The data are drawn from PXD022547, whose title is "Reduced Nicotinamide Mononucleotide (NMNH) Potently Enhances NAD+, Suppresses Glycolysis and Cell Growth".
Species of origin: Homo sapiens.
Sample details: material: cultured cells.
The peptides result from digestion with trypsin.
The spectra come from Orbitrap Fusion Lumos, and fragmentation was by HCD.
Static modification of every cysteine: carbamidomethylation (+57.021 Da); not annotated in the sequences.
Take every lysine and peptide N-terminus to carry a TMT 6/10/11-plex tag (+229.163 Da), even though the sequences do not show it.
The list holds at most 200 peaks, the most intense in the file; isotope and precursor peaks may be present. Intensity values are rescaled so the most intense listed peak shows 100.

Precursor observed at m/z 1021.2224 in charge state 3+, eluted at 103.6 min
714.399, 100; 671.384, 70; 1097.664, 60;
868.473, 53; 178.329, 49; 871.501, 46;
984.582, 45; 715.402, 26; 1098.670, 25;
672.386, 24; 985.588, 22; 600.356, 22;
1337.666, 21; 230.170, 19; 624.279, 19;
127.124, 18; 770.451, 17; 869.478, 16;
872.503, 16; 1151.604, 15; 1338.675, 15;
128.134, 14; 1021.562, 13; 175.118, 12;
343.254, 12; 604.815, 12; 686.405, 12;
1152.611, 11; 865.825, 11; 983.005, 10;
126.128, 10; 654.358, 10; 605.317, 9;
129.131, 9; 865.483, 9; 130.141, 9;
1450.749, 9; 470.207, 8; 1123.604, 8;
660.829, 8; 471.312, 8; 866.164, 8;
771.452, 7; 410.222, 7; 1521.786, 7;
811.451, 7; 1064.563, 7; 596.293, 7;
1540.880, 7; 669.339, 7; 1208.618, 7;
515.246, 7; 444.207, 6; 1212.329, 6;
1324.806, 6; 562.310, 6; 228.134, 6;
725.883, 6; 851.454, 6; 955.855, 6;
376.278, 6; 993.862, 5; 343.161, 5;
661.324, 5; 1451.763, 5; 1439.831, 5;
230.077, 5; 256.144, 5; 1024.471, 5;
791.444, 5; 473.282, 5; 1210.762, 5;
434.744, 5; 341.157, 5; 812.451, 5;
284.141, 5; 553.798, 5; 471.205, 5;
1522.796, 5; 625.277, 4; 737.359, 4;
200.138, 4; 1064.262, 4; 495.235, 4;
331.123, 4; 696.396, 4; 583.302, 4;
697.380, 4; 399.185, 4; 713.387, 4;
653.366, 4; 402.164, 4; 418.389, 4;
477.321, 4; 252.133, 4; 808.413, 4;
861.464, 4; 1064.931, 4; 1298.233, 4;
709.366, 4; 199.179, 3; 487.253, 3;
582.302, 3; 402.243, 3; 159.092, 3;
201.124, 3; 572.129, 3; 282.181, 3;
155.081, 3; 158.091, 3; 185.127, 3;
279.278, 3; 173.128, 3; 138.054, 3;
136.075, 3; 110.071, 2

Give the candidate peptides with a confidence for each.
IQENPGPWGELATDNIILTVPTANLR
ID confidence: secure

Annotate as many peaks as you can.
126.13 reporter, 127.12 reporter, 128.13 reporter, 129.13 reporter, 130.14 reporter, 155.08 internal PG, 158.09 y1-NH3, 159.09 immonium W, 173.13 internal TV-CO, 175.12 y1, 185.13 internal LA, 200.14 internal NI-CO, 201.12 internal TV, 228.13 internal NI, 230.08 internal DN, 230.17 whole tag, 252.13 internal PGP, 256.14 internal PW-CO, 284.14 internal PW, 331.12 internal TDN, 343.16 internal DNI, 343.25 b1, 402.16 internal ATDN, 402.24 y3, 444.21 internal TDNI, 470.21 internal PWGE, 471.21 internal PWGE iso1, 471.31 b2, 473.28 y4, 495.24 internal PGPWG, 600.36 b3, 624.28 internal PGPWGE, 625.28 internal PGPWGE iso1, 653.37 y6-H2O, 654.36 y6-NH3, 671.38 y6, 672.39 y6 iso1, 686.41 a4, 714.40 b4, 715.40 b4 iso1, 770.45 y7, 771.45 y7 iso1, 811.45 b5, 812.45 b5 iso1, 851.45 b6-NH3, 868.47 b6, 869.48 b6 iso1, 871.50 y8, 872.50 y8 iso1, 984.58 y9, 985.59 y9 iso1, 1097.66 y10, 1098.67 y10 iso1, 1123.60 a8, 1151.60 b8, 1152.61 b8 iso1, 1208.62 b9, 1210.76 y11, 1324.81 y12, 1337.67 b10, 1338.68 b10 iso1, 1439.83 y13, 1450.75 b11, 1451.76 b11 iso1, 1521.79 b12, 1522.80 b12 iso1, 1540.88 y14

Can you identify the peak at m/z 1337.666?
m/z 1337.666 is b10: the first 10 residues (IQENPGPWGE), charge 1+.

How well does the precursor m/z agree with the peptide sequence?
A theoretical m/z of 1021.2222 puts the error at +0.2 ppm.

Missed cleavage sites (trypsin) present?
No.